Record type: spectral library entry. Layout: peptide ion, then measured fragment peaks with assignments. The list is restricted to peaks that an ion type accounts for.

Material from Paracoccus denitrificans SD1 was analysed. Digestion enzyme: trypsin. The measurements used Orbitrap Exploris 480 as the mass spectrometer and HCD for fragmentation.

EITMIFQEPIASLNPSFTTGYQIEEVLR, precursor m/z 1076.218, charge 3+
1753.864[198] = y15,1639.840[999] = y14,1542.771[169] = y13,1308.672[708] = y11,1207.626[473] = y10,1106.585[582] = y9,1049.557[190] = y8,992.470[244] = b8
974.464[167] = b8-18,820.422[494] = y14(2+),758.438[146] = y6,645.350[152] = y5,596.338[132] = int(PIASLN),588.300[200] = b5,570.299[114] = b5-18,475.219[215] = b4
326.173[156] = b3-18,288.203[226] = y2
Posterior probability: 0.99

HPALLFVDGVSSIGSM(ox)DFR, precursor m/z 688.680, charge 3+
1205.629[130] = b12-18,1118.592[102] = b11-18,1049.578[105] = b10,1015.455[364] = y9,950.510[641] = b9,932.503[95] = b9-18,893.489[109] = b8,875.476[61] = b8-18
864.422[149] = y8-64,823.401[111] = y15(2+),778.463[255] = b7,777.393[52] = y7-64,728.302[999] = y6,679.392[515] = b6,671.284[177] = y5,664.306[461] = y6-64
661.383[56] = b6-18,532.324[254] = b5,475.759[155] = b9(2+),419.242[52] = b4,389.734[118] = b7(2+),322.187[432] = y2,272.124[63] = int(VDG),244.129[60] = int(GVS)
235.119[168] = b2,226.119[63] = int(GVS-18),215.102[48] = int(VD),201.125[49] = int(SI),175.119[148] = y1,173.129[160] = int(SI-28)
Posterior probability: 0.99

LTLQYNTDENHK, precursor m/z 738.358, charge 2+
1261.583[223] = y10,1148.497[314] = y9,1131.475[365] = y9-17,1130.493[106] = y9-18,1020.436[999] = y8,1003.408[224] = y8-17,1002.428[140] = y8-18,857.374[573] = y7
840.348[120] = y7-17,839.365[80] = y7-18,743.331[200] = y6,681.815[106] = y11(2+),642.286[160] = y5,631.292[247] = y10(2+),574.752[135] = y9(2+),566.241[297] = y9-17(2+)
565.743[141] = y9-18(2+),527.254[133] = y4,456.284[106] = b4,398.214[129] = y3,343.197[132] = int(TLQ),310.212[425] = b3-18,284.171[127] = y2,242.150[439] = int(LQ)
215.139[605] = b2,197.128[337] = b2-18,187.144[565] = a2,147.113[88] = y1,110.072[74] = immonium H
Posterior probability: 0.99

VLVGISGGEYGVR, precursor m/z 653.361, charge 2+
1093.562[376] = y11,994.494[764] = y10,937.474[141] = y9,824.389[999] = y8,737.357[314] = y7,680.337[73] = y6,623.310[33] = y5,494.270[89] = y4
383.265[68] = int(LVGI),369.249[173] = b4,341.253[42] = a4,312.229[51] = b3,270.181[180] = int(LVG),213.160[866] = b2,201.124[56] = int(IS),185.165[682] = a2
175.119[161] = y1,171.113[44] = int(GI),143.118[64] = int(GI-28),136.076[43] = immonium Y,102.055[44] = immonium E
Posterior probability: 0.99